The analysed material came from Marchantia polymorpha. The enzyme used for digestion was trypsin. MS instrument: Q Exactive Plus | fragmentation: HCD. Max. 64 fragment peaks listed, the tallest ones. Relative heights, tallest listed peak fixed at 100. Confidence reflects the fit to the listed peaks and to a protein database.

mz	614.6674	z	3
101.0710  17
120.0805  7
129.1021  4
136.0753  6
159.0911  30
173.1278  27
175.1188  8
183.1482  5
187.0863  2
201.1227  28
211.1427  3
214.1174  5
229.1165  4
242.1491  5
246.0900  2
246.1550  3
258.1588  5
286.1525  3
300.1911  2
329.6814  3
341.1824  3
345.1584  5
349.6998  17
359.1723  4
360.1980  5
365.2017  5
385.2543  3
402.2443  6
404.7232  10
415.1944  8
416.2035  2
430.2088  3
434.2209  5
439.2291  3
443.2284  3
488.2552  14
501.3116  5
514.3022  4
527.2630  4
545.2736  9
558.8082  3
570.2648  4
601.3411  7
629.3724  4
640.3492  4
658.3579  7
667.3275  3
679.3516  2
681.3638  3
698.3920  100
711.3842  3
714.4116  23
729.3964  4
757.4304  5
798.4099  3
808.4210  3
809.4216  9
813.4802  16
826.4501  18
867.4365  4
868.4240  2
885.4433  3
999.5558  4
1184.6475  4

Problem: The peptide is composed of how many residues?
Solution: It has 17 residues.

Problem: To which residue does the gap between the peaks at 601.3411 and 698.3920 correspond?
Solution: The spacing of 97.0509 matches proline (P), whose residue mass is 97.0528.

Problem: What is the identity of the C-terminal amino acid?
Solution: Arginine (R).

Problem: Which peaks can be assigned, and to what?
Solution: immonium Q 101.0710, a2 173.1278, y1 175.1188, internal PI-CO 183.1482, b2 201.1227, internal PI 211.1427, internal VN 214.1174, internal IQ 242.1491, internal NM 246.0900, y2 246.1550, b3 300.1911, y6-NH3(2+) 341.1824, internal VNM 345.1584, y6(2+) 349.6998, internal NMI 359.1723, y3 360.1980, internal NMIA 430.2088, y4 488.2552, b5-H2O 527.2630, b5 545.2736, y5 601.3411, b6-H2O 640.3492, b6 658.3579, y6-NH3 681.3638, y6 698.3920, b7-H2O 711.3842, b7 729.3964, b8-H2O 798.4099, y7-NH3 809.4216, y7 826.4501, b9-H2O 885.4433

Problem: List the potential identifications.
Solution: {"TVVNMIASSIQPIQNAR": "confident, 99%"}

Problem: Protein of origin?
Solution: glutathione transferase (AXG93_4874s1100, A0A176WF49), residues 110 to 126.

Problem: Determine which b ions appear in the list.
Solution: b2, b3, b5, b6 and b7.

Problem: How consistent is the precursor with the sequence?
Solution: Calculated m/z: 614.6682; error: -1.4 ppm.